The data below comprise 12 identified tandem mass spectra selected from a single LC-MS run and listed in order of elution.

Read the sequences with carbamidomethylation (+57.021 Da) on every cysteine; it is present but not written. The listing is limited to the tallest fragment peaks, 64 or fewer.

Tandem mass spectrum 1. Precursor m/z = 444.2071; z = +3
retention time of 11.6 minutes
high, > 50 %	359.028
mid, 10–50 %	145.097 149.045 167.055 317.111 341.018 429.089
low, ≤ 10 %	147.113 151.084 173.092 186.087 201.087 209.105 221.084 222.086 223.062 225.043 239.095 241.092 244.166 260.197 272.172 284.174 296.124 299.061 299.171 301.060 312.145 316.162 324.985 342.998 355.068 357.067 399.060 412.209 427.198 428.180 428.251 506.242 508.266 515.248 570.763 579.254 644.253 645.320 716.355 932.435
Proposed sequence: TAEPSEAHSHHK (prob. 0.90)
Elemental formula: C55H83N19O20; Residues whose order the peaks leave open: T1-A2, S5-E6, S9-H10
Peak identities:
a2	145.097
y1	147.113
b2	173.092
y2	284.174
y9-H2O++	506.242
y4	508.266
y9++	515.248
y10-H2O++	570.763
y5	645.320
y6	716.355
y8	932.435

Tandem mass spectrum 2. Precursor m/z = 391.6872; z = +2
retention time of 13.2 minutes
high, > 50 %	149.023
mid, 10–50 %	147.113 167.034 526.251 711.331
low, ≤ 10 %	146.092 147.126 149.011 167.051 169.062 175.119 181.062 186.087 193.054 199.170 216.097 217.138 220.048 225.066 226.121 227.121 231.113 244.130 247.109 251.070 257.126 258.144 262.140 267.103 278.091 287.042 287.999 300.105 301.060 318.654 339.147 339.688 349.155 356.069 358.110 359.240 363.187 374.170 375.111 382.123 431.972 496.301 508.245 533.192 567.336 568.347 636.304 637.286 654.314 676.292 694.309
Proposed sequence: AGQYTDK (prob. 0.99)
Elemental formula: C33H51N9O13; Residues whose order the peaks leave open: none
Peak identities:
y1	147.113
y2-H2O	244.130
b3	257.126
y2	262.140
y5-H2O++	318.654
y3	363.187
y4-H2O	508.245
y4	526.251
y5-H2O	636.304
y5-NH3	637.286
y5	654.314
y6-NH3	694.309
y6	711.331

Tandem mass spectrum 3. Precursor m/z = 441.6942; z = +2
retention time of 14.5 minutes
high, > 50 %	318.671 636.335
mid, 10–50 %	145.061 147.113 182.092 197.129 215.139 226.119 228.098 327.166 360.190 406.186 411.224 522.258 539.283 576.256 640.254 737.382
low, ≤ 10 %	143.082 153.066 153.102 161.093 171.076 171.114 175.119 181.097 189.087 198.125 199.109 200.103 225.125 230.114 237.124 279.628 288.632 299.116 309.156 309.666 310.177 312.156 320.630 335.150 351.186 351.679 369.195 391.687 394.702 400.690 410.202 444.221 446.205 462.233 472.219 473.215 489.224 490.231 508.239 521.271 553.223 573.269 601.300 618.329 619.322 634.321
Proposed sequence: ELSM[+15.9949]ACR (prob. 0.90)
Elemental formula: C33H59N11O13S2; Residues whose order the peaks leave open: E1-L2
Peak identities:
y1	175.119
a2	215.139
b2-H2O	225.125
y5-CH4SO++	288.632
b3-H2O	312.156
y5++	320.630
y2	335.150
y3	406.186
y4-CH4SO	489.224
y4	553.223
y5-CH4SO	576.256
y5	640.254

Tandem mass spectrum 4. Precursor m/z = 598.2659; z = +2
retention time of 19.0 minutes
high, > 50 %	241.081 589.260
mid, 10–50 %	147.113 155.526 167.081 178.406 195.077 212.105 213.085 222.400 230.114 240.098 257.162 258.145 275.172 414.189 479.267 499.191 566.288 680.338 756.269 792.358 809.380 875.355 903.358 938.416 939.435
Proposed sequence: QEEENSGFQK (prob. 0.99)
Elemental formula: C49H74N14O21; Residues whose order the peaks leave open: Q1-E2, N5-S6, G7-F8
Peak identities:
y1	147.113
a2	230.114
b2-H2O	240.098
b2-NH3	241.081
y2-H2O	257.162
y2-NH3	258.145
y2	275.172
y4	479.267
p-H2O++	589.260
y6	680.338
y7-NH3	792.358
y7	809.380
b8-H2O	903.358
y8	938.416

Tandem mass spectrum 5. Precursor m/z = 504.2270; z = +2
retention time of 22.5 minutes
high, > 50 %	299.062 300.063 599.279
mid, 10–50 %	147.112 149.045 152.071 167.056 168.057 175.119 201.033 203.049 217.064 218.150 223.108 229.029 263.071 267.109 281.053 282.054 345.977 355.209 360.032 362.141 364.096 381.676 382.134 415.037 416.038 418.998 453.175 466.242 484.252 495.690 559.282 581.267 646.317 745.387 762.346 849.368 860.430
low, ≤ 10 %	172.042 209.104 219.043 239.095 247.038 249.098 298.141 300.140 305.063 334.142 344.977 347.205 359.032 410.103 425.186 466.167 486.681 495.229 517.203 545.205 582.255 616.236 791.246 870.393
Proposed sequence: M[+15.9949]DVSPDATR (prob. 0.90)
Elemental formula: C39H66N12O17S; Residues whose order the peaks leave open: M1-D2, P5-D6, A7-T8
Peak identities:
y1	175.119
y4-NH3++	223.108
b2	263.071
b3-CH4SO	298.141
a3	334.142
y3	347.205
b3	362.141
p-H2O++	495.229
y5	559.282
y6	646.317
y7	745.387

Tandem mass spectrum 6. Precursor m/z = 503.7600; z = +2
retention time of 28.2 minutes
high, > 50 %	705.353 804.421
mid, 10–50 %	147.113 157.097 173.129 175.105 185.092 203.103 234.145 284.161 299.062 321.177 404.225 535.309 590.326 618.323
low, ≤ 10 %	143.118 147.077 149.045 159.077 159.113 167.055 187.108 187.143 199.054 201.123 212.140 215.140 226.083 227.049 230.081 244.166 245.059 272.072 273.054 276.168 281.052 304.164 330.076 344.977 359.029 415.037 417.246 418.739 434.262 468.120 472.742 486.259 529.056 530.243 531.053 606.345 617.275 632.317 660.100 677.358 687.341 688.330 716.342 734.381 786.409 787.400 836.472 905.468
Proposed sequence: TTVSNSLER (prob. 0.99)
Elemental formula: C40H71N13O17; Residues whose order the peaks leave open: N5-S6, E8-R9
Peak identities:
int VS-CO	159.113
int TV-CO	173.129
a2	175.105
b2-H2O	185.092
int VS	187.108
int TV	201.123
b2	203.103
b3-H2O	284.161
y2	304.164
y3	417.246
y5	618.323
y6-H2O	687.341
y6-NH3	688.330
y6	705.353
y7-H2O	786.409
y7-NH3	787.400
y7	804.421
y8	905.468

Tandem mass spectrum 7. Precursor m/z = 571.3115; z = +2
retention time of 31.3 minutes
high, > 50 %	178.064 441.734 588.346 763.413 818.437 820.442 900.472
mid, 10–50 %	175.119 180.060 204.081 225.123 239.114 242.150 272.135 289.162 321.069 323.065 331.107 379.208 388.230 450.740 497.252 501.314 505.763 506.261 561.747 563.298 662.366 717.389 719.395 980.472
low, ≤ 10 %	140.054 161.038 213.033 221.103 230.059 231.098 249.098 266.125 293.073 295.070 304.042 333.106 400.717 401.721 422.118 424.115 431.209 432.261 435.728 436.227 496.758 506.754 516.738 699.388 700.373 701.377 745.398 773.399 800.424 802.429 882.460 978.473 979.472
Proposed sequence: IQHTVMASVR (prob. 0.99)
Elemental formula: C48H84N16O14S; Residues whose order the peaks leave open: I1-Q2, A7-V9
Peak identities:
y1	175.119
b2-NH3	225.123
b2	242.150
b3	379.208
y4	432.261
y8-H2O++	441.734
y8++	450.740
y9-H2O++	505.763
y9-NH3++	506.261
y5	563.298
y6	662.366
y7-H2O	745.398
y7	763.413
y8-H2O	882.460
y8	900.472
Looks chimeric with: CCTESLVNR/2 at m/z 569.75, with y2 289.162, b2 321.069, y3 388.230, b3 422.118, y4 501.314, y5 588.346, y6 717.389, y7 818.437, y8 978.473

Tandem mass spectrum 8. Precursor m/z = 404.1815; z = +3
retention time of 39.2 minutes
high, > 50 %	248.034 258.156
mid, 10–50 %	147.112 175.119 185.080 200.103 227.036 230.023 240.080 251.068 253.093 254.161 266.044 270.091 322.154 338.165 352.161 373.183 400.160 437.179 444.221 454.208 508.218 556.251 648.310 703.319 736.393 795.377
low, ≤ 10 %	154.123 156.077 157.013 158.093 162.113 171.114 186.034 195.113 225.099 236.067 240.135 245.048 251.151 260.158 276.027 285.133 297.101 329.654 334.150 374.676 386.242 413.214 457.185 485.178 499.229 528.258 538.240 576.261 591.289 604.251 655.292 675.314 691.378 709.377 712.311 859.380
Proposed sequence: VDHFGFADM[+15.9949]R (prob. 0.99)
Elemental formula: C53H75N15O16S; Residues whose order the peaks leave open: V1-H3
Peak identities:
y1-NH3	158.093
y1	175.119
y2-CH4SO	258.156
y2	322.154
b3-H2O	334.150
b3	352.161
y3-CH4SO	373.183
int DHF	400.160
y3	437.179
y4-CH4SO	444.221
int DHFG	457.185
b4	499.229
y4	508.218
a5	528.258
b5-H2O	538.240
b5	556.251
y5-CH4SO	591.289
y6-CH4SO	648.310
y5	655.292
b6	703.319
y6	712.311
y7-CH4SO	795.377
y7	859.380

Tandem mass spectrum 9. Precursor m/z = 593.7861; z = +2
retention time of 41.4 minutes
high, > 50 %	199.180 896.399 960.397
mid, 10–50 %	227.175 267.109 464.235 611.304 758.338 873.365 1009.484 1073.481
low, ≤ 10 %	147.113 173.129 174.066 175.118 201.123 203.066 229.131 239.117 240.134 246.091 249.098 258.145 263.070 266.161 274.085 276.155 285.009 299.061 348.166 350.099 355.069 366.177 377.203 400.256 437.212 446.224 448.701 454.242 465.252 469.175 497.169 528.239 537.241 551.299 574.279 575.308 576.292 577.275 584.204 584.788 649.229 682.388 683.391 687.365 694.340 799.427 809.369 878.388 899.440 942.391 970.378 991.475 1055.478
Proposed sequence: ILSDM[+15.9949]FSTEK (prob. 0.99)
Elemental formula: C51H83N11O19S; Residues whose order the peaks leave open: none
Peak identities:
y1	147.113
int LS-CO	173.129
a2	199.180
int LS	201.123
int SD	203.066
b2	227.175
y2-H2O	258.145
int DM[+15.9949]	263.070
y2	276.155
int SDM[+15.9949]	350.099
y3	377.203
y4-H2O	446.224
y4	464.235
int SDM[+15.9949]F	497.169
y9-H2O++	528.239
y9++	537.241
y5	611.304
y6-CH4SO	694.340
y6	758.338
y7-CH4SO	809.369
y7	873.365
y8-CH4SO	896.399
y8-H2O	942.391
y8	960.397
y9-CH4SO	1009.484
y9-H2O	1055.478
y9	1073.481

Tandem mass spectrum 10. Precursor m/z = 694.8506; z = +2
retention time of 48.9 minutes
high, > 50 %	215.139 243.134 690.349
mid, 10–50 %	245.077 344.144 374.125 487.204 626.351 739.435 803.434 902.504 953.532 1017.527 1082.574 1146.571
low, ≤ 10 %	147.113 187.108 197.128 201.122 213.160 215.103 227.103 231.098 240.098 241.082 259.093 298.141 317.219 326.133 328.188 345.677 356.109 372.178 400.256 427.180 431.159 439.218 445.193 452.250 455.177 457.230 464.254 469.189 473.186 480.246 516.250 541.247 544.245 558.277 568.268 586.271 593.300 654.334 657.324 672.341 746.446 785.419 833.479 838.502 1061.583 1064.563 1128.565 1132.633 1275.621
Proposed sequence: LEEDVLPEM[+15.9949]GIK (prob. 0.99)
Elemental formula: C60H101N13O22S; Residues whose order the peaks leave open: G10-I11
Peak identities:
y1	147.113
int DV-CO	187.108
int VL	213.160
int DV	215.103
a2	215.139
int PE	227.103
int EE-CO	231.098
int EE-H2O	241.082
b2	243.134
int ED	245.077
int EE	259.093
y3	317.219
int EDV-H2O	326.133
int DVL	328.188
int EDV	344.144
y6++	345.677
b3	372.178
y4-CH4SO	400.256
int PEM[+15.9949]G	431.159
int EDVL	457.230
y4	464.254
b4-H2O	469.189
int EEDV	473.186
b4	487.204
int PEM[+15.9949]GI	544.245
a5	558.277
b5-H2O	568.268
b5	586.271
y5	593.300
y6-CH4SO	626.351
y6-H2O	672.341
y6	690.349
y7-CH4SO	739.435
y7-H2O	785.419
y7	803.434
y8-CH4SO	838.502
y8	902.504
y9-CH4SO	953.532
y9	1017.527
y10-CH4SO	1082.574
y10-H2O	1128.565
y10	1146.571
y11	1275.621

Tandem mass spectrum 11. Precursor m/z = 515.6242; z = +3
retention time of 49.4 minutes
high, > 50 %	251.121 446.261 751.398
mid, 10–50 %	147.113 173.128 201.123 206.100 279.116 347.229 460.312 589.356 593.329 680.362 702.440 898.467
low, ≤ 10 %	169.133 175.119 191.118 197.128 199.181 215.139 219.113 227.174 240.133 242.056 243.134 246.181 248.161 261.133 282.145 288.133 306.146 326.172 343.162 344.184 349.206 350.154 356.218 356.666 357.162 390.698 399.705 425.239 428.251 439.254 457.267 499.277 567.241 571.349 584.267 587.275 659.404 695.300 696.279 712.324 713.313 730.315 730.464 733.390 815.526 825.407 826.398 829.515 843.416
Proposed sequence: QKTENELLEITVK (prob. 0.99)
Elemental formula: C67H117N17O24; Residues whose order the peaks leave open: Q1-E6
Peak identities:
y1	147.113
b2-NH3	240.133
y2	246.181
int EIT-H2O	326.172
int EIT	344.184
y3	347.229
int ELL	356.218
b6-H2O++	356.666
b6-NH3++	357.162
int LEIT	457.267
y4	460.312
y5-H2O	571.349
b5-NH3	584.267
y5	589.356
y6	702.440
b6-H2O	712.324
b6-NH3	713.313
y7	815.526
b7-H2O	825.407
b7-NH3	826.398
b7	843.416
Looks chimeric with: MFASFPTTK/2 at m/z 515.26, with y2 248.161, b2 279.116, y3 349.206, b3 350.154, y4 446.261, y5 593.329, y6 680.362, y7 751.398, y8 898.467

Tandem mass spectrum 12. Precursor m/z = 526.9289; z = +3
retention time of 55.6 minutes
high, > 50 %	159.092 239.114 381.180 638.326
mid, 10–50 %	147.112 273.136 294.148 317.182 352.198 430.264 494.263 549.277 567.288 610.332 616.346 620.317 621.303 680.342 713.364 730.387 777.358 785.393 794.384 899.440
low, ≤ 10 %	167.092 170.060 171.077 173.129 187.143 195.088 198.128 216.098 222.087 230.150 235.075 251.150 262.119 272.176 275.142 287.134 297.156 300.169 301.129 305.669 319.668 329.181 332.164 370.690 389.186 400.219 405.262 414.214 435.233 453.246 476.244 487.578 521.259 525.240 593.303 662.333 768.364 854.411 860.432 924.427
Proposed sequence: THITNAFNWLSM[+15.9949]K (prob. 0.99)
Elemental formula: C71H107N19O20S; Residues whose order the peaks leave open: T1-H2
Peak identities:
y1	147.112
imm W	159.092
int TN	216.098
y2-CH4SO	230.150
int SM[+15.9949]	235.075
b2	239.114
int HI	251.150
int FN	262.119
int WL-CO	272.176
int NW-CO	273.136
b5-H2O++	275.142
int TNA	287.134
y2	294.148
int WL	300.169
int NW	301.129
y3-CH4SO	317.182
b6++	319.668
int ITN	329.181
y5-NH3++	332.164
b3	352.198
y3	381.180
y6-NH3++	389.186
int ITNA	400.219
int NWL	414.214
y4-CH4SO	430.264
b4-H2O	435.233
b4	453.246
y4	494.263
p-NH3+++	521.259
b5-H2O	549.277
b5	567.288
a6	610.332
y5-CH4SO	616.346
b6-H2O	620.317
b6-NH3	621.303
b6	638.326
y5-H2O	662.333
y5	680.342
y6-CH4SO	730.387
b7-NH3	768.364
y6-NH3	777.358
b7	785.393
y6	794.384
b8	899.440
y7-NH3	924.427

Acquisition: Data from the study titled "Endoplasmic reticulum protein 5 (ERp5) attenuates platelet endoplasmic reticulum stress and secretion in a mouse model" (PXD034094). Source organism: Mus musculus. The study asks how loss of the intracellular protein disulphide isomerase ERp5 (Pdia6) affects platelet ER stress and secretion, using mice with a platelet-specific ERp5 knockout (Pf4Cre+/ERp5fl/fl) and wild-type controls. Platelet lysates and thrombin-activated releasates were profiled by label-free proteomics. Sample conditions: genotype: wild type; material: platelet releasate; treatment: thrombin 0.5 U/ml; time: 5 min; sex: male. The protein sample was treated with trypsin for digestion. Fragmentation: HCD; instrument: Q Exactive HF.